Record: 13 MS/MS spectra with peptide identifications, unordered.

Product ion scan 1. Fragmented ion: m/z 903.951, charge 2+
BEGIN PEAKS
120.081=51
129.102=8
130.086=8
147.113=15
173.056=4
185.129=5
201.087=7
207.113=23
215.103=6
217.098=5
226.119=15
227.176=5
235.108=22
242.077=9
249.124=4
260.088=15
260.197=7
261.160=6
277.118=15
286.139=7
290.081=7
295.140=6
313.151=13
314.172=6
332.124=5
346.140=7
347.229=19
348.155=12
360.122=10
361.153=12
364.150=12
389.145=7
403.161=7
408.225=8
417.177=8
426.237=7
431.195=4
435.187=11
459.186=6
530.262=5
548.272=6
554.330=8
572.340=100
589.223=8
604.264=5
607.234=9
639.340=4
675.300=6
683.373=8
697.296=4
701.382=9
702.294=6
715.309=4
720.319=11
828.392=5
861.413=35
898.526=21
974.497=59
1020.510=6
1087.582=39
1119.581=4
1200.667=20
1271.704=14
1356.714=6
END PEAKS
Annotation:
147.113 → y1 +K
260.197 → y2 +L
347.229 → y3 +S
572.340 → y5 +PQ
701.382 → y6 +E
861.413 → y7 +C(cam)
974.497 → y8 +L
1087.582 → y9 +I
1200.667 → y10 +L
1271.704 → y11 +A
173.056 → b2 +GD
260.088 → b3 +S
607.234 → b6 +FEA
720.319 → b7 +L
129.102 → y1-H2O
130.086 → y1-NH3
554.330 → y5-H2O
683.373 → y6-H2O
242.077 → b3-H2O
389.145 → b4-H2O
589.223 → b6-H2O
185.129 → int. AL
201.087 → int. EA
207.113 → int. SF-CO
217.098 → int. SF-H2O
226.119 → int. PQ
227.176 → int. LI
235.108 → int. SF
249.124 → int. FE-CO
277.118 → int. FE
290.081 → int. C(cam)E
295.140 → int. PQS-H2O
313.151 → int. PQS
314.172 → int. EAL
346.140 → int. SFE-H2O
348.155 → int. FEA
364.150 → int. SFE
403.161 → int. LC(cam)E
426.237 → int. PQSL
435.187 → int. SFEA
120.081 → imm. F
Best candidate: GDSFEALILC(cam)EPQSLK
Posterior probability: 99%
Theoretical neutral mass: 1805.8870 Da; Share of listed intensity explained: 81%; Measured neutral mass: 1805.887 Da

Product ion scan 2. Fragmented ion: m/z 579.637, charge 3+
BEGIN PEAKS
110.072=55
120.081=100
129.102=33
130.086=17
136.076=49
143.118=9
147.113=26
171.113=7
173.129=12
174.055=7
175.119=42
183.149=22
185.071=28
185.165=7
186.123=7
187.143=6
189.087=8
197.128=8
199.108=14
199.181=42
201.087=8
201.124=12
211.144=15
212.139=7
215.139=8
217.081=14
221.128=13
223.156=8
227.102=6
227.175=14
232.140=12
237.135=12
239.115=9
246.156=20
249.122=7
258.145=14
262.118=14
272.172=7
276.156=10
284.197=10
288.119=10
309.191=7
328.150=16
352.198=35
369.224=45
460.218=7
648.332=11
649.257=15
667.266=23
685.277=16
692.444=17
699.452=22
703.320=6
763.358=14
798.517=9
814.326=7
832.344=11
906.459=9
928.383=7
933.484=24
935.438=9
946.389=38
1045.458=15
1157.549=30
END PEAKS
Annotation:
175.119 → y1 +R
272.172 → y2 +P
369.224 → y3 +P
692.444 → y6 +LPL
239.115 → b2 +HT
685.277 → b6
832.344 → b7 +F
946.389 → b8 +N
1045.458 → b9 +V
352.198 → y3-NH3
667.266 → b6-H2O
814.326 → b7-H2O
928.383 → b8-H2O
110.072 → imm. H
120.081 → imm. F
Best candidate: HTEDTTFNVLPLPPR
Posterior probability: 99%
Theoretical neutral mass: 1735.8893 Da; Share of listed intensity explained: 38%; Measured neutral mass: 1735.889 Da

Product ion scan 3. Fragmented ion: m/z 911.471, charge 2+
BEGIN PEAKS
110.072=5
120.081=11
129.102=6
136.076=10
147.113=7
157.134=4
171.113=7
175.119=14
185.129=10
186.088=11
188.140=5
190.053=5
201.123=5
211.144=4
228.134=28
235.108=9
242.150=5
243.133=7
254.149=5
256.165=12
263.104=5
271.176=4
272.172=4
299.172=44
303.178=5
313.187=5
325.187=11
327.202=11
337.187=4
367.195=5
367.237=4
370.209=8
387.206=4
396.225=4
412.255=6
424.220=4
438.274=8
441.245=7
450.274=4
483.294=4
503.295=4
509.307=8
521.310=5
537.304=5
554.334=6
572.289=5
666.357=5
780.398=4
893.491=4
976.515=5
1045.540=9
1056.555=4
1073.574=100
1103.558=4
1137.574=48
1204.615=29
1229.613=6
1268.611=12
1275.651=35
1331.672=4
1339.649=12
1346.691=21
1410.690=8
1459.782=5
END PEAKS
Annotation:
175.119 → y1 +R
303.178 → y2 +Q
503.295 → y4 +TV
666.357 → y5 +Y
780.398 → y6 +N
893.491 → y7 +L
1137.574 → y9 +PM(ox)
1268.611 → y10 +M
1339.649 → y11 +A
1410.690 → y12 +A
171.113 → b2 +LG
299.172 → b3 +Q
412.255 → b4 +L
483.294 → b5 +A
554.334 → b6 +A
1073.574 → y9-CH4SO
1204.615 → y10-CH4SO
1275.651 → y11-CH4SO
1346.691 → y12-CH4SO
1459.782 → y13-CH4SO
537.304 → b6-NH3
271.176 → a3
256.165 → int. LAA
313.187 → int. QLA
370.209 → int. GQLA
387.206 → int. LAAM
136.076 → imm. Y
Best candidate: LGQLAAMPM(ox)LNYTVQR
Posterior probability: 98%
Theoretical neutral mass: 1820.9277 Da; Share of listed intensity explained: 63%; Measured neutral mass: 1820.927 Da

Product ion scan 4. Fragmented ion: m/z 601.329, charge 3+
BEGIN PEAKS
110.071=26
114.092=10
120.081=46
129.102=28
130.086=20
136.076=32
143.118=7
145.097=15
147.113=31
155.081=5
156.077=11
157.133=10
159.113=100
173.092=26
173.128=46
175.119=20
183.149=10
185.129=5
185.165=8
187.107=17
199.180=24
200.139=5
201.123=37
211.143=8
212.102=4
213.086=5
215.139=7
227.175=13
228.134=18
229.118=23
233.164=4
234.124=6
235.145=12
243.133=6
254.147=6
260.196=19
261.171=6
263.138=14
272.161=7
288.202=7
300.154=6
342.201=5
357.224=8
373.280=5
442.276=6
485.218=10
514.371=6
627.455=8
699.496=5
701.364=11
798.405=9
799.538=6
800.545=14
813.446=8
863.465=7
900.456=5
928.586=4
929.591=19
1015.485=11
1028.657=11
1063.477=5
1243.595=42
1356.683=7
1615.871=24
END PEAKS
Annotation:
147.113 → y1 +K
260.196 → y2 +L
373.280 → y3 +I
1615.871 → y14
187.107 → b2 +SV
129.102 → y1-H2O
130.086 → y1-NH3
159.113 → a2
342.201 → int. LDI
357.224 → int. SLR
Best candidate: SVSLRPISMDDLDILK
Posterior probability: 90%
Theoretical neutral mass: 1800.9655 Da; Share of listed intensity explained: 27%; Measured neutral mass: 1800.965 Da

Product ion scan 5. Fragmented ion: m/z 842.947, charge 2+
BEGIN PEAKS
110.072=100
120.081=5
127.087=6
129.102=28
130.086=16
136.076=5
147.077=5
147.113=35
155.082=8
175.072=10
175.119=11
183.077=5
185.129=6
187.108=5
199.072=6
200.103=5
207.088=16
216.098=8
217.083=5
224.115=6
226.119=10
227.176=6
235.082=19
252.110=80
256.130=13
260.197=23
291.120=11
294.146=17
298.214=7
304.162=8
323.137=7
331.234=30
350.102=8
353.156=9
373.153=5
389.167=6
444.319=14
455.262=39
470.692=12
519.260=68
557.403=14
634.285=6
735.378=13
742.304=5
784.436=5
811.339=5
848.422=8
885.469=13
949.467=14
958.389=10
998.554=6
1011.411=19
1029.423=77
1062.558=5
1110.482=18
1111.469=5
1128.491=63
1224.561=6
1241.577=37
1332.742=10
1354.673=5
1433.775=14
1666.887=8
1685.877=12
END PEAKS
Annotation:
147.113 → y1 +K
260.197 → y2 +L
331.234 → y3 +A
444.319 → y4 +I
557.403 → y5 +L
1332.742 → y14
1433.775 → y15 +T
252.110 → b2 +HN
353.156 → b3 +T
958.389 → b10
1029.423 → b11 +A
1128.491 → b12 +V
1241.577 → b13 +L
1354.673 → b14 +I
129.102 → y1-H2O
130.086 → y1-NH3
235.082 → b2-NH3
811.339 → b9-H2O
470.692 → b10-H2O^2+
1011.411 → b11-H2O
1110.482 → b12-H2O
1111.469 → b12-NH3
1224.561 → b13-NH3
224.115 → a2
147.077 → int. SS-CO
175.072 → int. SS
185.129 → int. IA
199.072 → int. SE-H2O
216.098 → int. NT
217.083 → int. SE
227.176 → int. LI
298.214 → int. LIA
389.167 → int. TSEA
110.072 → imm. H
Best candidate: HNTGGSSTSEAVLIALK
Posterior probability: 99%
Theoretical neutral mass: 1683.8792 Da; Share of listed intensity explained: 67%; Protein: SFRICE_009715 (LOC118262819, A0A2H1V063); Species: Spodoptera frugiperda; Measured neutral mass: 1683.879 Da

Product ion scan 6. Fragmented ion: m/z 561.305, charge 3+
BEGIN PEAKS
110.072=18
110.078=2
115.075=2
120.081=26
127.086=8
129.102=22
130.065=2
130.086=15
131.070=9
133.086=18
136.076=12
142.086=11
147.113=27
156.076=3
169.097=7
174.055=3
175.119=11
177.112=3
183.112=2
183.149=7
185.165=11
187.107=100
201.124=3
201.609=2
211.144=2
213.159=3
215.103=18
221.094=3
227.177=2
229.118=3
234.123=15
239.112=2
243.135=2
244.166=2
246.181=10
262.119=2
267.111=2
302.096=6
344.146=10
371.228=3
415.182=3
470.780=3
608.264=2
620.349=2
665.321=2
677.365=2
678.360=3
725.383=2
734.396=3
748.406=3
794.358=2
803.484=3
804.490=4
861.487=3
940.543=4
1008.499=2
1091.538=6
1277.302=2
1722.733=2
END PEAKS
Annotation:
147.113 → y1 +K
246.181 → y2 +V
803.484 → y7
940.543 → y8 +H
470.780 → y8^2+
620.349 → y11^2+ +DAL
734.396 → y13^2+ +LD
215.103 → b2 +DV
129.102 → y1-H2O
130.086 → y1-NH3
187.107 → a2
185.165 → int. VL-CO
201.124 → int. LD-CO
213.159 → int. VL
229.118 → int. LD
239.112 → int. HE-CO
243.135 → int. EL
267.111 → int. HE
302.096 → int. DDA
344.146 → int. LDD
415.182 → int. LDDA
110.072 → imm. H
Best candidate: DVLDDALHELTTLVK
Posterior probability: 90%
Theoretical neutral mass: 1680.8934 Da; Share of listed intensity explained: 58%; Protein: non-specific serine/threonine protein kinase (LOC118275792, A0A9R0EW14); Species: Spodoptera frugiperda; Measured neutral mass: 1680.893 Da

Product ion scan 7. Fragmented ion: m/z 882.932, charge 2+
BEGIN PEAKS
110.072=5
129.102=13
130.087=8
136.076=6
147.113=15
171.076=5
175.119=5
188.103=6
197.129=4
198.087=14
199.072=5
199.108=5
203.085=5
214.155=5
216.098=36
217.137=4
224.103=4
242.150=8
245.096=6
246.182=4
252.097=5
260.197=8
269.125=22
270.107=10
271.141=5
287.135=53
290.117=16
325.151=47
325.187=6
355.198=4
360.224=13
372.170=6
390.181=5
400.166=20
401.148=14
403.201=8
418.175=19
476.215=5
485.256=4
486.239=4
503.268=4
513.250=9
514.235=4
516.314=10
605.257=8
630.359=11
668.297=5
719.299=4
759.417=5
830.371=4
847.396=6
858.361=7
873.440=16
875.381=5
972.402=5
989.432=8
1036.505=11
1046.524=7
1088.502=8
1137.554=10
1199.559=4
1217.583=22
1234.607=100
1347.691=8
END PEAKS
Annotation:
147.113 → y1 +K
246.182 → y2 +V
360.224 → y3 +N
516.314 → y5 +GV
630.359 → y6 +N
873.440 → y8 +NE
1036.505 → y9 +Y
1137.554 → y10 +T
1234.607 → y11 +P
1347.691 → y12 +L
216.098 → b2 +QS
287.135 → b3 +A
418.175 → b4 +M
129.102 → y1-H2O
130.087 → y1-NH3
1217.583 → y11-NH3
198.087 → b2-H2O
199.072 → b2-NH3
269.125 → b3-H2O
270.107 → b3-NH3
400.166 → b4-H2O
401.148 → b4-NH3
513.250 → b5-H2O
514.235 → b5-NH3
989.432 → b9-NH3
188.103 → a2
390.181 → a4
199.108 → int. PT
203.085 → int. AM
271.141 → int. NGV
290.117 → int. SAM
403.201 → int. SAML
476.215 → int. PTYN
605.257 → int. PTYNE
719.299 → int. PTYNEN
136.076 → imm. Y
Best candidate: QSAMLPTYNENGVNVK
Posterior probability: 99%
Theoretical neutral mass: 1763.8512 Da; Share of listed intensity explained: 73%; Protein: Uncharacterized protein LOC118279217 (LOC118279217, A0A9R0DWW1); Species: Spodoptera frugiperda; Measured neutral mass: 1763.849 Da

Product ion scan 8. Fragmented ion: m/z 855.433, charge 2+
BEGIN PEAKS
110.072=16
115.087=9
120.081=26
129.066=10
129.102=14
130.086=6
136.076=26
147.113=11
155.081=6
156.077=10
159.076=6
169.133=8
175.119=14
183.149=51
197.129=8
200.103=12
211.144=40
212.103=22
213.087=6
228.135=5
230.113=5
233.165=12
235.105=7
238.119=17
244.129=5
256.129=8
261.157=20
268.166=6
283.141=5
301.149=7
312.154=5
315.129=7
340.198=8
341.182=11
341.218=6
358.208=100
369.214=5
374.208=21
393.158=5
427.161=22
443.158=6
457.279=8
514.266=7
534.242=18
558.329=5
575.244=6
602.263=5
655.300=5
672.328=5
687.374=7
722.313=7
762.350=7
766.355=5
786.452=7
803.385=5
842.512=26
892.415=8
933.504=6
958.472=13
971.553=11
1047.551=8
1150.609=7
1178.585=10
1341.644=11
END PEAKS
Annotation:
147.113 → y1 +K
261.157 → y2 +N
358.208 → y3 +P
457.279 → y4 +V
558.329 → y5 +T
687.374 → y6 +E
933.504 → y8 +FV
1047.551 → y9 +N
1178.585 → y10 +M
1341.644 → y11 +Y
159.076 → b2 +GT
256.129 → b3 +P
369.214 → b4 +L
129.102 → y1-H2O
130.086 → y1-NH3
244.129 → y2-NH3
340.198 → y3-H2O
341.182 → y3-NH3
238.119 → b3-H2O
514.266 → b5-H2O
228.135 → a3
341.218 → a4
374.208 → int. PLY
393.158 → int. MNF
766.355 → int. PLYMNF
120.081 → imm. F
136.076 → imm. Y
Best candidate: GTPLYMNFVETVPNK
Posterior probability: 99%
Theoretical neutral mass: 1708.8494 Da; Share of listed intensity explained: 47%; Protein: Alkylated DNA repair protein alkB homolog 8 (LOC118263392, A0A9R0F4A7); Species: Spodoptera frugiperda; Measured neutral mass: 1708.851 Da

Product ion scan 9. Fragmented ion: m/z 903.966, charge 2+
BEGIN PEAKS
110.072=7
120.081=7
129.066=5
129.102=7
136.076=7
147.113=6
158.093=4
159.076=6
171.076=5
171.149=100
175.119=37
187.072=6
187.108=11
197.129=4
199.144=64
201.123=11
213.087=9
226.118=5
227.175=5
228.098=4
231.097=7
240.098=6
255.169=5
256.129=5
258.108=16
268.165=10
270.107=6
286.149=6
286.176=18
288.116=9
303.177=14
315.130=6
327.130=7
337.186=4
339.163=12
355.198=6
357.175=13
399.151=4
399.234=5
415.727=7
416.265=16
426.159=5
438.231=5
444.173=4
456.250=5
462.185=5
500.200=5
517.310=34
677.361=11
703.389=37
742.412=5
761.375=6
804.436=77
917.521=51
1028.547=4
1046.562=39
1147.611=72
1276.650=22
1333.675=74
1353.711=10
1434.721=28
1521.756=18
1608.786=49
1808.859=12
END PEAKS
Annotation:
175.119 → y1 +R
303.177 → y2 +Q
416.265 → y3 +L
517.310 → y4 +T
703.389 → y5 +W
804.436 → y6 +T
917.521 → y7 +I
1046.562 → y8 +E
1147.611 → y9 +T
1276.650 → y10 +E
1333.675 → y11 +G
1434.721 → y12 +T
1521.756 → y13 +S
1608.786 → y14 +S
199.144 → b2 +VV
286.176 → b3 +S
761.375 → b8
158.093 → y1-NH3
286.149 → y2-NH3
399.234 → y3-NH3
1028.547 → y8-H2O
268.165 → b3-H2O
355.198 → b4-H2O
456.250 → b5-H2O
171.149 → a2
159.076 → int. TG
187.072 → int. GE
187.108 → int. VS
213.087 → int. ET-H2O
231.097 → int. ET
Best candidate: VVSSTGETEITWTLQR
Posterior probability: 99%
Theoretical neutral mass: 1805.9159 Da; Share of listed intensity explained: 78%; Protein: Uncharacterized protein LOC118273050 (LOC118273050, A0A9R0D9X1); Species: Spodoptera frugiperda; Measured neutral mass: 1805.917 Da

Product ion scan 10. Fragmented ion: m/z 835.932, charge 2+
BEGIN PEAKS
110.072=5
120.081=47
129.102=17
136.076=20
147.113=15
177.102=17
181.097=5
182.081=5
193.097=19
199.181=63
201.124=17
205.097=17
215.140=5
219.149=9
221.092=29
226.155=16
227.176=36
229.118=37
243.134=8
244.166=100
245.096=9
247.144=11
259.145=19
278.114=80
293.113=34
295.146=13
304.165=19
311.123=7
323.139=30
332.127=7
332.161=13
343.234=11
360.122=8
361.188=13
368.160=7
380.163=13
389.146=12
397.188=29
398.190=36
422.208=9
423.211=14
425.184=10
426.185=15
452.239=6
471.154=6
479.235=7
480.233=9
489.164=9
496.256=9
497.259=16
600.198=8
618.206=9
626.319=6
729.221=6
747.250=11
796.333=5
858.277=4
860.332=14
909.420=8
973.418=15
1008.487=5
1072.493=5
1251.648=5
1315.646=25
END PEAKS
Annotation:
147.113 → y1 +K
244.166 → y2 +P
343.234 → y3 +V
1315.646 → y11
227.176 → b2 +II
973.418 → b8
129.102 → y1-H2O
226.155 → y2-H2O
1251.648 → y11-CH4SO
909.420 → b8-CH4SO
199.181 → a2
360.122 → int. PM(ox)D
489.164 → int. EPM(ox)D
618.206 → int. PM(ox)DEE
747.250 → int. PM(ox)DEEE
Best candidate: IIEPM(ox)DEEELLVPK
Posterior probability: 90%
Theoretical neutral mass: 1669.8484 Da; Share of listed intensity explained: 32%; Measured neutral mass: 1669.849 Da

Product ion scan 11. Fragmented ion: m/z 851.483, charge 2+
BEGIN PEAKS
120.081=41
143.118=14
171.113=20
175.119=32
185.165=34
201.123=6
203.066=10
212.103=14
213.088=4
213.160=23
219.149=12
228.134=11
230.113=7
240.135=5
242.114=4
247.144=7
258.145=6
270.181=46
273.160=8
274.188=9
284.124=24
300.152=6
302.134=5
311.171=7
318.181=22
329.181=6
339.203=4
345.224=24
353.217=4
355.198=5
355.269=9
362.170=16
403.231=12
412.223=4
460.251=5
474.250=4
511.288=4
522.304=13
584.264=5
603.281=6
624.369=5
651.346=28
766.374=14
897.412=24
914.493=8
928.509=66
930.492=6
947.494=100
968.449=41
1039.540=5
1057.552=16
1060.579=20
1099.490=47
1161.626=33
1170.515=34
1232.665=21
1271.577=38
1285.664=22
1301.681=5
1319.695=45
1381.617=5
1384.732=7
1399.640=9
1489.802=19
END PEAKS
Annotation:
175.119 → y1 +R
345.224 → y3 +VA
460.251 → y4 +D
947.494 → y8
474.250 → y8^2+
1060.579 → y9 +L
1161.626 → y10 +T
1232.665 → y11 +A
1319.695 → y12 +S
1489.802 → y14 +GL
213.160 → b2 +IV
270.181 → b3 +G
1301.681 → y12-H2O
651.346 → y12-H2O^2+
624.369 → b7-H2O
185.165 → a2
240.135 → int. GLS-H2O
258.145 → int. GLS
329.181 → int. GLSA
603.281 → int. PNYLD
Best candidate: IVGLSATLPNYLDVAR
Posterior probability: 99%
Theoretical neutral mass: 1700.9461 Da; Share of listed intensity explained: 42%; Measured neutral mass: 1700.951 Da

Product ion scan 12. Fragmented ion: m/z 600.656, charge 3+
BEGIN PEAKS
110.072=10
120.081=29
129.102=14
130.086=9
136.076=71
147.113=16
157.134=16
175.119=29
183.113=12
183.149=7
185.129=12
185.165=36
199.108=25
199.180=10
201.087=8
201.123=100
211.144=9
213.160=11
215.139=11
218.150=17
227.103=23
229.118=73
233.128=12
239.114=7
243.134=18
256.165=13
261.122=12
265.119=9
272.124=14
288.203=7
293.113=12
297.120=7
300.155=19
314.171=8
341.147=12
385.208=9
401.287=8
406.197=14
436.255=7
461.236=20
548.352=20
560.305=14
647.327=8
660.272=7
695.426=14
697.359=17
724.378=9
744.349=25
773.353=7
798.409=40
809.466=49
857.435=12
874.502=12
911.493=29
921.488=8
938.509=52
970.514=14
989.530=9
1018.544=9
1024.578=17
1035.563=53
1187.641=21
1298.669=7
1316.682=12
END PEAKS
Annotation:
147.113 → y1 +K
218.150 → y2 +A
461.236 → y4 +NE
560.305 → y5 +V
697.359 → y6 +H
798.409 → y7 +T
911.493 → y8 +I
1024.578 → y9 +L
1187.641 → y10 +Y
1316.682 → y11 +E
229.118 → b2 +VE
300.155 → b3 +A
129.102 → y1-H2O
130.086 → y1-NH3
1298.669 → y11-H2O
201.123 → a2
157.134 → int. AI-CO
185.129 → int. AI
201.087 → int. EA
215.139 → int. IT
239.114 → int. TH
243.134 → int. IE
256.165 → int. AAI
265.119 → int. EY-CO
272.124 → int. EAA
293.113 → int. EY
314.171 → int. AIE
385.208 → int. EAAI
406.197 → int. IEY
110.072 → imm. H
136.076 → imm. Y
Best candidate: VEAAIEYLITHVNEAK
Posterior probability: 99%
Theoretical neutral mass: 1798.9465 Da; Share of listed intensity explained: 54%; Measured neutral mass: 1798.946 Da

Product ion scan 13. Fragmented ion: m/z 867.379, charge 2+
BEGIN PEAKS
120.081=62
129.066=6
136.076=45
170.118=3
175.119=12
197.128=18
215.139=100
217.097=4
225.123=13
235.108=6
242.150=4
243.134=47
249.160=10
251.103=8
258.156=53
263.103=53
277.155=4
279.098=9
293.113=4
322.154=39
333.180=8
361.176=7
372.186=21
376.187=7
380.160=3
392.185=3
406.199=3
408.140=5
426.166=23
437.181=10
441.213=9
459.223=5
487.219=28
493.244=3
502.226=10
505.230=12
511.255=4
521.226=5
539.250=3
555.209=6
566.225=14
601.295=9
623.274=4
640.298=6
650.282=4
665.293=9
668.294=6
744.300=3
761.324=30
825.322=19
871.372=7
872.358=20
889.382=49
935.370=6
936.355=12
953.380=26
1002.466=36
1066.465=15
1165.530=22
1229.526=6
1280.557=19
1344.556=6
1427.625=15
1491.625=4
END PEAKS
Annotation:
175.119 → y1 +R
322.154 → y2 +M(ox)
437.181 → y3 +D
566.225 → y4 +E
665.293 → y5 +V
825.322 → y6 +C(cam)
953.380 → y7 +Q
1066.465 → y8 +I
1229.526 → y9 +Y
1344.556 → y10 +D
1491.625 → y11 +F
243.134 → b2 +EI
505.230 → b4 +FD
668.294 → b5 +Y
258.156 → y2-CH4SO
502.226 → y4-CH4SO
601.295 → y5-CH4SO
761.324 → y6-CH4SO
889.382 → y7-CH4SO
935.370 → y7-H2O
936.355 → y7-NH3
1002.466 → y8-CH4SO
1165.530 → y9-CH4SO
1427.625 → y11-CH4SO
225.123 → b2-H2O
487.219 → b4-H2O
650.282 → b5-H2O
1280.557 → b10-NH3
215.139 → a2
640.298 → a5
235.108 → int. FD-CO
242.150 → int. IQ
249.160 → int. YI-CO
251.103 → int. DY-CO
263.103 → int. FD
277.155 → int. YI
279.098 → int. DY
376.187 → int. IFD
392.185 → int. DYI
426.166 → int. FDY
539.250 → int. IFDY
120.081 → imm. F
136.076 → imm. Y
Best candidate: EIFDYIQC(cam)VEDM(ox)R
Posterior probability: 99%
Theoretical neutral mass: 1732.7437 Da; Share of listed intensity explained: 85%; Measured neutral mass: 1732.743 Da

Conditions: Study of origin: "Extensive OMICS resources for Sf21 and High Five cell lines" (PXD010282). Organisms in this study: Spodoptera frugiperda and Trichoplusia ni. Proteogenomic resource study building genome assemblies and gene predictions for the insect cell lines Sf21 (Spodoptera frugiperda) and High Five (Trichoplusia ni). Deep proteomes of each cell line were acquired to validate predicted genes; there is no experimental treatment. The digestion used trypsin. Fragments with a clear isotope pattern were recalculated as singly charged ions.